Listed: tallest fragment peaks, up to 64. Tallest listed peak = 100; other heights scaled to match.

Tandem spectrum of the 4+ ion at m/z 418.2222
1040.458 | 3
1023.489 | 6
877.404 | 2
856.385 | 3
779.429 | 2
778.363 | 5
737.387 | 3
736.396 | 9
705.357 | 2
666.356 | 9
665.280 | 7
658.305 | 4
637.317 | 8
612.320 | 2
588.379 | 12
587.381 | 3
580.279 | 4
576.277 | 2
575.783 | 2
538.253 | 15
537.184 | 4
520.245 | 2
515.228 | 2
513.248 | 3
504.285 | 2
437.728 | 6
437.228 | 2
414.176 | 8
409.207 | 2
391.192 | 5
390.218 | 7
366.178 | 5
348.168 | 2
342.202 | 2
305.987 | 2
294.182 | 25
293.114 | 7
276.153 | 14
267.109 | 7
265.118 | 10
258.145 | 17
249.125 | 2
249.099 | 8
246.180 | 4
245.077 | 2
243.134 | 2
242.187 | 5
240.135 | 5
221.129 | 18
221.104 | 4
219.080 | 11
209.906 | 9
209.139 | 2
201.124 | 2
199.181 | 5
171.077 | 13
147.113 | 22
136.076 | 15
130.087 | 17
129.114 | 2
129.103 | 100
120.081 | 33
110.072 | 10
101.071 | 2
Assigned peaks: y1+ +K at 147.11, y2+ +E at 276.15, y4+ +FD at 538.25, y5+ +K at 666.36, y6+ +I at 779.43, y6++ at 390.22, y8+ +ED at 1023.49, y10++ +YE at 658.31, y1-H2O+ at 129.10, y1-NH3+ at 130.09, y2-H2O+ at 258.15, y4-H2O+ at 520.25, b7-H2O++ at 437.23, a2+ at 199.18, internal YEED at 537.18, Imm-F at 120.08, Imm-Y at 136.08
Proposed peptide: LLKYEEDIKFDEK, confident
PTMs: none
Formula: C77H120N16O25
Calculated monoisotopic mass: 1668.8611 Da
Mass error: -0.8 ppm
Intensity explained: 52%
Protein: ATP/GTP-binding protein (CD630_32980, Q180E2)
Position in protein: 293-305
Organism: Clostridioides difficile
Residues whose order the peaks leave open: L1-K3, Y4-E5, E6-D7, F10-D11

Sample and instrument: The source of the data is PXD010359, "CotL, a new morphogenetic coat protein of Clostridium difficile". The sample material stems from Clostridioides difficile 630. Spore protein pellets in 8 M urea/100 mM NH4HCO3, sonicated, reduced (TCEP), alkylated (iodoacetamide), digested with Lys-C then trypsin, C18 desalted; nLC-1000 coupled to Q Exactive HF, DDA. Recorded for this sample: strain: 630; material: spores; extract: total spore proteins, urea 8 M. Peptides were generated by digestion with trypsin. Setup: Q Exactive HF, HCD.